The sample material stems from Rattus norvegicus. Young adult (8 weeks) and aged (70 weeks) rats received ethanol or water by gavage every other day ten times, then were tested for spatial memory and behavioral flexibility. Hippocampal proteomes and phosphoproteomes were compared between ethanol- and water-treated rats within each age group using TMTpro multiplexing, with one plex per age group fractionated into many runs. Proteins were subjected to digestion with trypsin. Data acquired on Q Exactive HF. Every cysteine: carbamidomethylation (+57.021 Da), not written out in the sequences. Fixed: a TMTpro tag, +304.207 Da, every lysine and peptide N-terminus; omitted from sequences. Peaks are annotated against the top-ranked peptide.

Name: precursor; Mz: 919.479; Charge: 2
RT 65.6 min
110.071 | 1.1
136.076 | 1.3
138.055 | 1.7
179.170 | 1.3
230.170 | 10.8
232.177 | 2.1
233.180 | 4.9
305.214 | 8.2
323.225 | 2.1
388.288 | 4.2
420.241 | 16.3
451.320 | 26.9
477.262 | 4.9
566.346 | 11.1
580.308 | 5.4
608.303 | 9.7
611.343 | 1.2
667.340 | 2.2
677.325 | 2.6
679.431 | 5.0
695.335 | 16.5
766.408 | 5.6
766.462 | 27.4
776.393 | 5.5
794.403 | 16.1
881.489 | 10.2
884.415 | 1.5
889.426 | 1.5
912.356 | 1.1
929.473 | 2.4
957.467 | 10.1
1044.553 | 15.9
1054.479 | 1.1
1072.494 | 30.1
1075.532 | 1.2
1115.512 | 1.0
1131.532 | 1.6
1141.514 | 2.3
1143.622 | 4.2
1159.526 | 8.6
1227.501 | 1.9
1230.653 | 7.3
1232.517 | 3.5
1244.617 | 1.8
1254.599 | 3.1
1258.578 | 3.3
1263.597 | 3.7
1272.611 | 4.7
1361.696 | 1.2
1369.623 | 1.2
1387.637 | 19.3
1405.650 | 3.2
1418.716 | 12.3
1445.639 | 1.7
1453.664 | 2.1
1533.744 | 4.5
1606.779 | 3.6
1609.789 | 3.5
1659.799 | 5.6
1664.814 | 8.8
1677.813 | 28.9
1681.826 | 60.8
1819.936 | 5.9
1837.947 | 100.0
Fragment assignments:
ion	m/z
y1	451.320
y2	566.346
y3	679.431
y4	766.462
y5	881.489
y6	1044.553
y7	1143.622
y8	1230.653
y9	1361.696
y10	1418.716
b1	420.241
b2	477.262
b3	608.303
b4	695.335
b5	794.403
b6	957.467
b7	1072.494
b8	1159.526
b9	1272.611
b10	1387.637
b4-H2O	677.325
b5-H2O	776.393
b7-H2O	1054.479
b8-H2O	1141.514
b9-H2O	1254.599
b10-H2O	1369.623
a3	580.308
a4	667.340
a5	766.408
a6	929.473
a8	1131.532
a9	1244.617
prec	1837.947
immonium Y	136.076
tag ion	305.214
Rank 1: DGMSVYDSLDK - very high, 99%
Molecular formula: C67[13C]14H130N14[15N]4O27S
Calculated mass: 1836.9425 Da
Cleavages seen: 10 of 10
Neutral mass: 1836.943 Da
Order taken from the database: none